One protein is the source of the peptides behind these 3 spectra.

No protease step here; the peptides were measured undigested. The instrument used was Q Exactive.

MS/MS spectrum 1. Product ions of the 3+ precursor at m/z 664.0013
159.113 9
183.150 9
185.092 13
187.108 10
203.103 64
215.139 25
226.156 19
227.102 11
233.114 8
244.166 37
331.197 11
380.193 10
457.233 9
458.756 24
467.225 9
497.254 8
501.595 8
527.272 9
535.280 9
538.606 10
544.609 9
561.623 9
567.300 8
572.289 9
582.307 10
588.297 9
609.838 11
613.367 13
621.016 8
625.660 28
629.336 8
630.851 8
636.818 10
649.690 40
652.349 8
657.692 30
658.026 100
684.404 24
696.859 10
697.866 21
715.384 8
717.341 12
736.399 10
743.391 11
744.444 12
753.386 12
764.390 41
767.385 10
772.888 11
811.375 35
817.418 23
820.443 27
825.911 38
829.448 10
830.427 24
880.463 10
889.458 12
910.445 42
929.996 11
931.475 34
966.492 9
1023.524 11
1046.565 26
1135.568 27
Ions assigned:
| m/z | ion |
|---|---|
| 244.166 | y(2) |
| 931.475 | y(9) |
| 625.660 | y(17)+++ |
| 1135.568 | y(11) |
| 830.427 | y(8) |
| 226.156 | y(2)-H2O |
| 185.092 | a(2) |
| 889.458 | y(16)++ |
| 717.341 | y(7) |
| 331.197 | y(3) |
| 636.818 | y(12)++ |
| 880.463 | y(16)-H2O++ |
| 588.297 | y(6) |
| 457.233 | y(9)-H2O++ |
Sequence: DPKLTYHGFTLEDAASPK
Probability: 99%
Close rivals: -

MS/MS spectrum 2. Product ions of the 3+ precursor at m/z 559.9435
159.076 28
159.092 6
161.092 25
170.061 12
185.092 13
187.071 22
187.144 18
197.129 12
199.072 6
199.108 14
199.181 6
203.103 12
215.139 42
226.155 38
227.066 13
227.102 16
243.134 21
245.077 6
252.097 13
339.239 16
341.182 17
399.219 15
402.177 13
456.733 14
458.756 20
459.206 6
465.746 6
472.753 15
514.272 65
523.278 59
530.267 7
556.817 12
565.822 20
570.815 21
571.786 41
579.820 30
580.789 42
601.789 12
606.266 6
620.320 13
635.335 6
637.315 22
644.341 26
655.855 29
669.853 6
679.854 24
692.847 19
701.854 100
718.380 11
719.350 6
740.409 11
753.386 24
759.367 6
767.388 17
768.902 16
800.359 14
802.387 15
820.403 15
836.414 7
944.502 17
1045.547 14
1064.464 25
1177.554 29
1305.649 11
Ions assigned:
| m/z | ion |
|---|---|
| 701.854 | b(12)++ |
| 580.789 | b(10)++ |
| 571.786 | b(10)-H2O++ |
| 161.092 | y(2) |
| 692.847 | b(12)-H2O++ |
| 341.182 | b(3) |
| 339.239 | internal-PKL |
| 456.733 | b(8)++ |
| 185.092 | a(2) |
| 402.177 | internal-TYH |
| 740.409 | internal-PKLTYH |
| 718.380 | b(6) |
| 530.267 | b(9)++ |
| 459.206 | internal-TLED |
| 759.367 | b(13)++ |
Sequence: DPKLTYHGFTLEDAA
Probability: 99%
Close rivals: -

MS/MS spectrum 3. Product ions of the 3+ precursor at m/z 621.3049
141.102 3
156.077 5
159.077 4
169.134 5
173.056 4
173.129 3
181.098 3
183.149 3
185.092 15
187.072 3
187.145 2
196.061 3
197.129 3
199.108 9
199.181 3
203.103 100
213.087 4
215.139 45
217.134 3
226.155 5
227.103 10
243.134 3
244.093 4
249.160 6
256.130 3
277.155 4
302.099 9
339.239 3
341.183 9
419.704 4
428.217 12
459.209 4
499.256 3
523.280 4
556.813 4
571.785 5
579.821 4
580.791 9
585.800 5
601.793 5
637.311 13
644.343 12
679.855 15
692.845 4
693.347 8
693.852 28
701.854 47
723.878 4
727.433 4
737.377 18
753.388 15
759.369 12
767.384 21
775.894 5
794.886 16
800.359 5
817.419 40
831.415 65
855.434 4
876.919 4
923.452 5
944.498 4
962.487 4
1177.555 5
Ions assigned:
| m/z | ion |
|---|---|
| 203.103 | y(2) |
| 701.854 | b(12)++ |
| 794.886 | b(14)++ |
| 185.092 | a(2) |
| 759.369 | b(13)++ |
| 428.217 | b(7)++ |
| 580.791 | b(10)++ |
| 341.183 | b(3) |
| 693.347 | b(12)-NH3++ |
| 571.785 | b(10)-H2O++ |
| 213.087 | b(2) |
| 419.704 | b(7)-NH3++ |
| 855.434 | b(7) |
| 692.845 | b(12)-H2O++ |
| 459.209 | internal-TLED |
| 256.130 | y(3)-H2O |
| 339.239 | internal-PKL |
Sequence: DPKLTYHGFTLEDAASP
Probability: 99%
Close rivals: -

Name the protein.
TGF-beta receptor type-2 (Tgfbr2, Q62312, Mus musculus).

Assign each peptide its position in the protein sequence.
DPKLTYHGFTLEDAA (103-117), DPKLTYHGFTLEDAASP (103-119), DPKLTYHGFTLEDAASPK (103-120).

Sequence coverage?
covered=18; length=567 residues; coverage=3%